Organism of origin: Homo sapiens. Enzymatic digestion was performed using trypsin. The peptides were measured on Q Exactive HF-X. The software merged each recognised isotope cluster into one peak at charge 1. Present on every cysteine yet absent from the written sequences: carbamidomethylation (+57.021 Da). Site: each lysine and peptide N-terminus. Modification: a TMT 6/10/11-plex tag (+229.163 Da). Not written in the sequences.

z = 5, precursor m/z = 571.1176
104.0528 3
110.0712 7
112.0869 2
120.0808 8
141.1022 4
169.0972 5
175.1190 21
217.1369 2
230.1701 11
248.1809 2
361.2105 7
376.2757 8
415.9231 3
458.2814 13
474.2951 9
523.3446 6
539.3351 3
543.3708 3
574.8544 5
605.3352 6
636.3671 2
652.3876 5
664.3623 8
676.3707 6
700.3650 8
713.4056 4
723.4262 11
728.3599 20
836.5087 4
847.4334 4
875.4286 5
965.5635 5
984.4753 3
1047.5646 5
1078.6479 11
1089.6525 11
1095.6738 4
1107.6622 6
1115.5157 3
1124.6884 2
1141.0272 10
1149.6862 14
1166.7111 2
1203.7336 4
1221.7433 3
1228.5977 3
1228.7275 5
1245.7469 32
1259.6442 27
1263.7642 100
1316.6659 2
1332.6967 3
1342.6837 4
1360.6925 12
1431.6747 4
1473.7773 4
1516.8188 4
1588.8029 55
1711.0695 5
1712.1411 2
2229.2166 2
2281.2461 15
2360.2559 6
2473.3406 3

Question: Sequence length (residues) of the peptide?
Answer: 23 residues long.

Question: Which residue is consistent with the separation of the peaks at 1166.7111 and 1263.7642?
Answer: The gap comes to 97.0531. The residue that fits is proline (P), residue mass 97.0528.

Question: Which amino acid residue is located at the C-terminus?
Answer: It is arginine (R).

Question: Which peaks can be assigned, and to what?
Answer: 1263.7642 = y11; 1588.8029 = b12; 1245.7469 = y11-H2O; 1259.6442 = b9; 175.1190 = y1; 1149.6862 = y10-NH3; 1360.6925 = b10; 230.1701 = tag ion; 1078.6479 = y9-NH3; 474.2951 = b2; 361.2105 = b1; 605.3352 = b3; 2360.2559 = y21-H2O; 676.3707 = b4; 169.0972 = internal-PA; 965.5635 = y8-NH3; 1047.5646 = b7; 574.8544 = y10-H2O++; 1342.6837 = b10-H2O; 141.1022 = internal-PA-CO; 1095.6738 = y9; 713.4056 = y6; 1473.7773 = b11; 104.0528 = immonium M; 539.3351 = y9-H2O++; 1332.6967 = a10; 2473.3406 = y22-H2O; 2229.2166 = y20-H2O; 112.0869 = immonium R-NH3; 1166.7111 = y10

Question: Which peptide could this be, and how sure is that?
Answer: MIMATNRPDTLDPALLRPGRLDR
Confidence: confident